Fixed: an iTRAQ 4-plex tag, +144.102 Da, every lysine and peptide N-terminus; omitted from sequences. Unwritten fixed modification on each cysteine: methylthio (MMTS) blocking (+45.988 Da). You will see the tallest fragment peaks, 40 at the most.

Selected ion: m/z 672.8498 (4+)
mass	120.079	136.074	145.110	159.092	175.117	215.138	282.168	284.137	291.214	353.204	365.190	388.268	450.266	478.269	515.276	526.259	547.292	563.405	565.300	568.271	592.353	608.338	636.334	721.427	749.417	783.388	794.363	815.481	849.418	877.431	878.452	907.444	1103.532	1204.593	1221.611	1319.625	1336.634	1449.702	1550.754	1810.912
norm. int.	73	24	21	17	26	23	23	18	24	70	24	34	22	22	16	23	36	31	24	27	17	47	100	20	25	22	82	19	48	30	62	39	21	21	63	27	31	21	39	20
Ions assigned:
120.079 immonium F
136.074 immonium Y
145.110 whole tag
159.092 immonium W
175.117 y1+
215.138 internal-TL
282.168 b1+
284.137 internal-PW
353.204 b2+
526.259 internal-PWIE
568.271 y4+
608.338 a4+
636.334 b4+
749.417 b5+
794.363 y6+
849.418 y14++
878.452 b6+
907.444 y7+
1103.532 y9-NH3+
1204.593 y10-NH3+
1221.611 y10+
1319.625 y11-NH3+
1336.634 y11+
1449.702 y12+
1550.754 y13+
1810.912 y15+
Peptide matches:
* HAPWIEIFTLDTGRLPEETYR [very high, 99%]
Precursor mass error: -4.8 ppm | Neutral mass: 2687.370 Da | Order not fixed by the main ion series: P3-W4, T12-R14, P16-E17, E18-Y20

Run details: The sample was prepared from Acidithiobacillus ferrooxidans ATCC 53993. Recorded for this sample: strain: ATCC 53993; material: cells; itraq mix: control (114), adapted to 100 mM CdSO4 (115), 60 min shock in 75 mM CdSO4 (116). Enzyme used for proteolysis: trypsin. Instrument: TripleTOF 5600.